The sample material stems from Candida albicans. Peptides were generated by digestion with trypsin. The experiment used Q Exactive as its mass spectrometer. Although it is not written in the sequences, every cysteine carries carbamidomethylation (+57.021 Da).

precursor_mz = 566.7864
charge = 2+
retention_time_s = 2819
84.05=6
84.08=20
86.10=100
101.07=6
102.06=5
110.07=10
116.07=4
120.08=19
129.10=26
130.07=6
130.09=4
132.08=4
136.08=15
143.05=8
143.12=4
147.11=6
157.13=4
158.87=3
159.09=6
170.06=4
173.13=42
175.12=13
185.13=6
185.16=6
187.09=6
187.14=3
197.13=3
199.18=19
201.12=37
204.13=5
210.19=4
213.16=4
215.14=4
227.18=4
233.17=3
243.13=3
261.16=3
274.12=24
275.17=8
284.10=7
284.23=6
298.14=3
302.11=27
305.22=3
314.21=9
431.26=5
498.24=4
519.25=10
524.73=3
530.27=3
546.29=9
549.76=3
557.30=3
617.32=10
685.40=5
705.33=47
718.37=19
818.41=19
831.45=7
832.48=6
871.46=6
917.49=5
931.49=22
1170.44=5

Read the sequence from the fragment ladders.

The precursor sits at m/z 566.7864 with charge 2+, so the neutral mass is 1131.558 Da.

The y series goes from the C-terminus, and its starting value is water plus a proton (19.018):
y1 147.11: +128.09 = K
y2 204.13: +57.02 = G
y3 275.17: +71.04 = A
y ion 431.26: +156.09 = maybe R, or G + V; order not shown
y ion 546.29: +115.03 = a mass that would fit D
y ion 617.32: +71.03 = A
y ion 718.37: +101.05 = T
y ion 831.45: +113.08 = L/I
Gap between the last y ion and the whole peptide (MH+): 301.12 = maybe D + W; order not shown

These steps get as far as [gap 301.12]LTA[gap 115.03][gap 156.09]AGK, leaving the gaps open. Read L as L or I.

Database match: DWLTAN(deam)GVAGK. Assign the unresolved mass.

301.12: DW, 301.106 by calculation
115.03: N(deam), 115.027 by calculation
156.09: GV, 156.090 by calculation
Calculated mass 1131.556 Da; observed 1131.558 Da.

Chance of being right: 0.99
Matched peaks: 84.08 K-NH3 immonium; 86.10 L/I immonium; 129.10 y1-H2O; 130.09 y1-NH3; 147.11 y1; 159.09 W immonium; 204.13 y2; 274.12 a2; 275.17 y3; 284.10 b2-H2O; 302.11 b2; 431.26 y5; 498.24 b4-H2O; 546.29 y6; 617.32 y7; 718.37 y8; 831.45 y9